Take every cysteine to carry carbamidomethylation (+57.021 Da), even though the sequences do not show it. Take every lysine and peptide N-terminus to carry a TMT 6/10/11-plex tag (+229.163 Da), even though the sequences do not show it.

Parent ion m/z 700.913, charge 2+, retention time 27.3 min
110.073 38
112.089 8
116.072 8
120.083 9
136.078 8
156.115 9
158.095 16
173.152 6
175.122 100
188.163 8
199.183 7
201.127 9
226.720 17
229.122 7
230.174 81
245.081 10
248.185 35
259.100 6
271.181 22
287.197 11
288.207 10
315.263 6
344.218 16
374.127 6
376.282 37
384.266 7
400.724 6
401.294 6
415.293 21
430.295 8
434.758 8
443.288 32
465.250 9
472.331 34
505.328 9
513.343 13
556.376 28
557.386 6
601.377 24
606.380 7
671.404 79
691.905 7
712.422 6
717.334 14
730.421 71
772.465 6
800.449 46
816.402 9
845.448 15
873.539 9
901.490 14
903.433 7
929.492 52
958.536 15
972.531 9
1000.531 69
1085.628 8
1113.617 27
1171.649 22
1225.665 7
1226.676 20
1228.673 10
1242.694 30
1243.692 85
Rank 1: GGVIDEEALLR
Confidence: 0.99
Mods: only the fixed ones
Calculated mass: 1399.7874 Da
Matched intensity: 65%
Cleavages seen: 10 of 10
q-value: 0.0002
Precursor neutral mass: 1399.811 Da
Interpreted peaks:
ion	m/z
y1	175.122
whole tag	230.174
b5	671.404
y6	730.421
b8	1000.531
b7	929.492
b6	800.449
y4	472.331
b3	443.288
b4	556.376
b9	1113.617
y5	601.377
y2-NH3	271.181
a3	415.293
b2	344.218
y1-NH3	158.095
y7	845.448
y8	958.536
a7	901.490
b1	287.197
internal DE	245.081
y2	288.207
a8	972.531
internal ID-CO	201.127
imm. R-NH3	112.089
a9	1085.628
y3-NH3	384.266
precursor-H2O^2	691.905
internal ID	229.122
b4+i	557.386
internal DEE	374.127
y3	401.294
internal EE	259.100

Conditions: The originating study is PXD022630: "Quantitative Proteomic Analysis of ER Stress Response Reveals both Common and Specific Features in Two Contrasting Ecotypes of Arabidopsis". The sample originates from Arabidopsis thaliana. Sample details: material: whole seedlings. The digesting enzyme was trypsin. Tandem mass spectra were obtained on Q Exactive by means of HCD fragmentation.